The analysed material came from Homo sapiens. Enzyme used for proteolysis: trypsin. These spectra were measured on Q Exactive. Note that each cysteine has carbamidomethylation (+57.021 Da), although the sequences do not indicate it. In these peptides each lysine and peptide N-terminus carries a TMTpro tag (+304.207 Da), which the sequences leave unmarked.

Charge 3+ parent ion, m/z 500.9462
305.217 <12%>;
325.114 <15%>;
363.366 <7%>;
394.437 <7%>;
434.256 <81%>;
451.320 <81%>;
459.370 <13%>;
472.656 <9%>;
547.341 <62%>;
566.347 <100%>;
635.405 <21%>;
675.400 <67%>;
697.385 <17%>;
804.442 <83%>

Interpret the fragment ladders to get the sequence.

The precursor, m/z 500.9462 with charge state 3+, has neutral mass 1499.817 Da.

y ladder from the C-terminus, baseline water + proton = 19.018:
y1 451.320: +432.302 = K(+304.21)
y2 566.347: +115.027 = D
y3 697.385: +131.038 = M
Last y ion to MH+: 803.44 = an unread stretch

For the b series, read from the N-terminus and start from a proton (1.007):
b1 434.256: +433.249 = E with the terminal +304.21
b2 547.341: +113.085 = L/I
b3 675.400: +128.059 = Q
b4 804.442: +129.042 = E
Remainder from the last b ion to MH+ minus water: 678.37 = an unread stretch

The assignment is ELQEMDK, and calculation gives its mass as 1499.815 Da. The steps do not tell L from I, so the letters chosen there are not shown by the ladders.

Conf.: 99%
Annotated peaks:
whole tag	305.217
b1	434.256
y1	451.320
b2	547.341
y2	566.347
b3	675.400
y3	697.385
b4	804.442